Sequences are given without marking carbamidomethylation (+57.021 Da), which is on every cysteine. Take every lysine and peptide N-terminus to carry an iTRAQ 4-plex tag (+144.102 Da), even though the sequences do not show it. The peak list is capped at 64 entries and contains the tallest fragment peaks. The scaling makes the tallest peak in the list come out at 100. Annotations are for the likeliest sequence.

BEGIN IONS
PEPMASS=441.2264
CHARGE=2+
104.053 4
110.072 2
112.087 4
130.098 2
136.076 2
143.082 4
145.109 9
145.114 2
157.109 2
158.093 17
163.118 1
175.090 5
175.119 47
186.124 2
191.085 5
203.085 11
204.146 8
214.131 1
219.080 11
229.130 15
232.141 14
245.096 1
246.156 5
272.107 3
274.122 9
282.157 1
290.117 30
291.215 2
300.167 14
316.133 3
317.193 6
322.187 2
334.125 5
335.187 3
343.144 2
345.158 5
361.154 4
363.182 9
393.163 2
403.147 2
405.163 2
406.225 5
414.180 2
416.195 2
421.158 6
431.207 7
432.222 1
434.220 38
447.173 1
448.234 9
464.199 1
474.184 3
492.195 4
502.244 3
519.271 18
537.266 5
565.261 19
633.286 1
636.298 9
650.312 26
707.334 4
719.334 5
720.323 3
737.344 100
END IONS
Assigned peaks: 175.119 -> y1+ +R | 246.156 -> y2+ +A | 317.193 -> y3+ +A | 448.234 -> y4+ +M | 519.271 -> y5+ +A | 650.312 -> y6+ +M | 232.141 -> b1+ +S | 363.182 -> b2+ +M | 434.220 -> b3+ +A | 565.261 -> b4+ +M | 636.298 -> b5+ +A | 707.334 -> b6+ +A | 157.109 -> y1-H2O+ | 158.093 -> y1-NH3+ | 229.130 -> y2-NH3+ | 300.167 -> y3-NH3+ | 431.207 -> y4-NH3+ | 502.244 -> y5-NH3+ | 633.286 -> y6-NH3+ | 204.146 -> a1+ | 335.187 -> a2+ | 406.225 -> a3+ | 537.266 -> a4+ | 432.222 -> p-H2O++ | 143.082 -> int AA | 175.090 -> int MA-CO | 203.085 -> int MA | 274.122 -> int AMA | 334.125 -> int MAM | 345.158 -> int AMAA | 405.163 -> int MAMA | 104.053 -> imm(M) | 112.087 -> imm(R-NH3) | 145.109 -> cleaved tag
Sequences that fit:
1. SMAMAAR | 0.99
Formula: C32[13C]3H64N11[15N]O10S2
Error: +0.2 ppm
Intensity explained: 62%
Cleavages seen: 6 of 6
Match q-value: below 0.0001
From protein: Myosin-9 (Myh9, Q8VDD5)
Species: Mus musculus
Observed mass: 880.438 Da

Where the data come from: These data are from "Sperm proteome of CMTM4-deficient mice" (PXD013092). The sample under study is from Mus musculus. Sample details: material: sperm; itraq mix: Cmtm4 knockout and wild type. The digestion used trypsin. MS used: Q Exactive.